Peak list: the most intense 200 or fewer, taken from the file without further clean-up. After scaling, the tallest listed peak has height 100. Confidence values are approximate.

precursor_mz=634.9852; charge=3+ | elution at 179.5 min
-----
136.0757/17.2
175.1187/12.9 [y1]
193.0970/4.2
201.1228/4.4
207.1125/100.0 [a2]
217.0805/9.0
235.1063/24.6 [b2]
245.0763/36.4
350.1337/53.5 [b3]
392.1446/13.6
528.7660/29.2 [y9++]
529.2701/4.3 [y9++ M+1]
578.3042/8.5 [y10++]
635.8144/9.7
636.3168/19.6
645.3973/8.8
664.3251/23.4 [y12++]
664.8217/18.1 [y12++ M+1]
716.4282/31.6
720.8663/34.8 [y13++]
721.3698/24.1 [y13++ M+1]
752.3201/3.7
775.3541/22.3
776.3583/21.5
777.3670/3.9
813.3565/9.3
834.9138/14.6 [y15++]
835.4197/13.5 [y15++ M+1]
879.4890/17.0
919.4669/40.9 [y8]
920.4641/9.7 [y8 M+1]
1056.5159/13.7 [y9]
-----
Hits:
- SFDIIGDVHGC(cam)ALTLER: 0.99
Modifications: carbamidomethylation on C11
Elemental formula: C82H131N23O27S
Monoisotopic mass: 1901.9305 Da
Precursor mass error: +1.7 ppm
Backbone bonds with an ion: 8 of 16
Taxon: Pseudomonas putida
Observed mass: 1901.934 Da

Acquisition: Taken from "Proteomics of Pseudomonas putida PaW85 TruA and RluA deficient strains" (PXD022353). Species: Pseudomonas putida KT2440. Sample conditions: strain: PaW85 (KT2440 isogenic); material: whole cells; genotype: wild type; medium: M9 glucose + casamino acids; time: mid-log phase. Proteins were cut into peptides with trypsin. Spectra were acquired on LTQ Orbitrap XL.